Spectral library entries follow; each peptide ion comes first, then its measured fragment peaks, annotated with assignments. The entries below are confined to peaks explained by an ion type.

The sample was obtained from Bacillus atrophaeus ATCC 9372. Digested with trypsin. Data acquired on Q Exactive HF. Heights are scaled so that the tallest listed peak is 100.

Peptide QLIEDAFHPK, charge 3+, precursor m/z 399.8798
84.045 16 imm E-18
84.081 16 imm K-17
86.097 100 imm L/I
88.039 10 imm D
101.071 6 a1
102.055 10 imm E
110.071 38 imm H
120.081 31 imm F
129.102 19 y1-18
147.112 8 y1
191.116 6 y3^2
214.154 11 a2
224.139 18 b2-18
226.154 8 y2-18
235.118 8 internal HP
244.165 51 y2
285.133 12 internal FH
300.167 5 y5^2
337.221 13 b3-18
356.171 8 internal AFH
363.211 7 y3-18
381.225 17 y3
413.195 10 y7-18^2
466.264 7 b4-18
471.195 9 internal DAFH
528.291 15 y4
581.292 21 b5-18
599.327 12 y5
652.329 7 b6-18
714.355 18 y6
825.386 6 y7-18
843.391 11 y7
Conf.: very strong, 99%